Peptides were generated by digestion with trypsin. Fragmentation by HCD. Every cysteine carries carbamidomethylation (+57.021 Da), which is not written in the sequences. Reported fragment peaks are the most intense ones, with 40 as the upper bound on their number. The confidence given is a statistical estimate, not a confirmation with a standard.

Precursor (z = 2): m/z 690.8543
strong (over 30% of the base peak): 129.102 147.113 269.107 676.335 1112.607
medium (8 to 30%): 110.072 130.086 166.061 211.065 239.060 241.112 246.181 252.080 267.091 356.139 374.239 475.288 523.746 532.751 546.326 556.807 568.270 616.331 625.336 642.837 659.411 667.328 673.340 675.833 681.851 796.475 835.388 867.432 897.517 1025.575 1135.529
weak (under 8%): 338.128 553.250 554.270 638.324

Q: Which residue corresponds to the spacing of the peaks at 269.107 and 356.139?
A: Gap: 87.032 | Match: serine (S) | Residue mass: 87.032

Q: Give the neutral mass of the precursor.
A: From (m/z − 1.00728) × 2 we get 1379.694 Da.

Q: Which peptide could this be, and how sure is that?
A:
1. MHSQTHLATGAVK (almost certain, 99%)

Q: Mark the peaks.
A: 110.072 imm(H), 129.102 y(1)-H2O, 130.086 y(1)-NH3, 147.113 y(1), 241.112 a(2), 246.181 y(2), 269.107 b(2), 338.128 b(3)-H2O, 356.139 b(3), 374.239 y(4), 475.288 y(5), 523.746 b(10)-H2O^2, 532.751 b(10)^2, 546.326 y(6), 556.807 y(11)^2, 568.270 b(11)^2, 616.331 y(12)-H2O^2, 625.336 y(12)^2, 659.411 y(7), 681.851 precursor-H2O^2, 796.475 y(8), 835.388 b(7), 897.517 y(9), 1025.575 y(10), 1112.607 y(11), 1135.529 b(11)

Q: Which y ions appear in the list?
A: y1, y2, y4, y5, y6, y7, y8, y9, y10, y11 and y12.

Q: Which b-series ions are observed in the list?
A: b2, b3, b7, b10 and b11.

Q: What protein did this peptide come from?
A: IQ domain-containing protein N (IQCN, Q9H0B3), residues 716 to 728.

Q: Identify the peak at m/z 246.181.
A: The ion observed at m/z 246.181 is y(2). It represents the last 2 residues (VK), charge 1+.